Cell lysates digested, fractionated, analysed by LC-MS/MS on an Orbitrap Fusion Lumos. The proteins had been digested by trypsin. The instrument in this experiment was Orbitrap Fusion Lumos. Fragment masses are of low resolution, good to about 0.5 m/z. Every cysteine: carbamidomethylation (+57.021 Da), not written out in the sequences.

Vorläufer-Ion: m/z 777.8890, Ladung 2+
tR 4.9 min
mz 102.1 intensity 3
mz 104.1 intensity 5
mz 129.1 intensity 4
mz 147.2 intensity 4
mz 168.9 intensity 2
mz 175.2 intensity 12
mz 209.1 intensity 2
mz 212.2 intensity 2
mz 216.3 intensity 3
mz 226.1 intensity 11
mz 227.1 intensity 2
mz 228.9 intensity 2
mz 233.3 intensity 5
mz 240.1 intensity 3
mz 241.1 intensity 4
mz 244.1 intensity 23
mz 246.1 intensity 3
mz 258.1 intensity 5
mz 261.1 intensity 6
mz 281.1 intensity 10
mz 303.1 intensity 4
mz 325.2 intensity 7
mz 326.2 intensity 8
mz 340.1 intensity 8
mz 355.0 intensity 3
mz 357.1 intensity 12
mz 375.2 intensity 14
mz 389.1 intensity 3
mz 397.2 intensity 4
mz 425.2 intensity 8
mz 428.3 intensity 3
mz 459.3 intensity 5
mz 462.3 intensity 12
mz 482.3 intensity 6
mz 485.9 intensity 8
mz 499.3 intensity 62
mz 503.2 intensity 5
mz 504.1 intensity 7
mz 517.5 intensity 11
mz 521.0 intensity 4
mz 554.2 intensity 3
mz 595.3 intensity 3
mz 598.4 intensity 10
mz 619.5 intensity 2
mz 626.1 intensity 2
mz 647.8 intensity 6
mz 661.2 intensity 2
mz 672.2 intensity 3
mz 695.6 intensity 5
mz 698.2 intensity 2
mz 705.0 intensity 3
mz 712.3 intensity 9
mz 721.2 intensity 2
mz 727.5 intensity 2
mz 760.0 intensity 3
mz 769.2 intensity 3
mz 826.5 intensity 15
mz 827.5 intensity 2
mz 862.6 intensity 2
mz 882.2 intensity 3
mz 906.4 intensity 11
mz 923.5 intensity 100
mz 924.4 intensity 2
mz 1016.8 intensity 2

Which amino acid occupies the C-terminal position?
Arginine, R.

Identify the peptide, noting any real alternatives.
ENMEQPNNVPVKR (99%)

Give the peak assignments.
102.1: a1, 104.1: M immonium, 175.2: y1, 226.1: b2-H2O, 244.1: b2, 303.1: y2, 357.1: b3-H2O, 375.2: b3, 462.3: y8²⁺, 482.3: y4-NH3, 499.3: y4, 504.1: b4, 598.4: y5, 712.3: y6 or b6-NH3, 826.5: y7, 827.5: y7 13C, 923.5: y8, 924.4: y8 13C

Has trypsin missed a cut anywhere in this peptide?
n = 1; after K12.

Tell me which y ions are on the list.
y1, y2, y4, y5, y7 and y8.

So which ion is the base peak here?
The peak at m/z 923.5 comes from y8, that is, the last 8 residues (PNNVPVKR), charge 1+.